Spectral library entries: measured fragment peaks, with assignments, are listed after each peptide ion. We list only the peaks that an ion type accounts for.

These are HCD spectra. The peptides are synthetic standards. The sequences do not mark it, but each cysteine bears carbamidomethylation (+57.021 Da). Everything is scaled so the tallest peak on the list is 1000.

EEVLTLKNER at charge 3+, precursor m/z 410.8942
102.055 (62) "a1"
158.092 (37) "y1-NH3"
175.119 (371) "y1"
185.165 (230) "int. VL-CO"
187.144 (712) "int. LT-CO"
197.128 (99) "int. LT-H2O"
201.123 (90) "int. EV-CO"
213.160 (93) "int. VL"
215.139 (150) "int. LT"
229.119 (41) "int. EV"
231.097 (85) "a2"
241.082 (130) "b2-H2O"
242.187 (45) "int. LK"
244.092 (38) "int. NE"
273.654 (143) "y4 2+"
304.161 (77) "y2"
330.196 (174) "y5 2+"
371.712 (66) "y6-H2O 2+"
380.719 (280) "y6 2+"
401.179 (111) "y3-NH3"
418.204 (546) "y3"
428.256 (61) "y7-H2O 2+"
437.261 (125) "y7 2+"
529.273 (100) "y4-NH3"
546.299 (1000) "y4"
642.358 (64) "y5-NH3"
659.383 (483) "y5"
760.431 (514) "y6"
873.516 (97) "y7"
Posterior probability: 99%

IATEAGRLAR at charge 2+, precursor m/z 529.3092
112.087 (91) "imm. R-NH3"
157.134 (510) "a2"
173.092 (69) "int. AT"
175.119 (1000) "y1"
185.129 (642) "b2"
231.098 (141) "int. TE"
246.155 (91) "y2"
268.166 (63) "b3-H2O"
286.176 (147) "b3"
322.204 (867) "y6 2+"
359.242 (153) "y3"
386.727 (113) "y7 2+"
397.210 (87) "b4-H2O"
415.220 (64) "b4"
428.736 (186) "y8-NH3 2+"
437.249 (515) "y8 2+"
464.253 (114) "y9-NH3 2+"
472.767 (671) "y9 2+"
520.307 (832) "parent-H2O 2+"
555.336 (340) "y5-NH3"
572.361 (96) "y5"
626.374 (572) "y6-NH3"
643.402 (102) "y6"
699.382 (174) "b7"
755.414 (294) "y7-NH3"
772.447 (90) "y7"
812.463 (88) "b8"
813.468 (90) "b8 isotope"
856.466 (800) "y8-NH3"
873.485 (201) "y8"
883.500 (558) "b9"
927.502 (516) "y9-NH3"
944.521 (120) "y9"
Posterior probability: 99%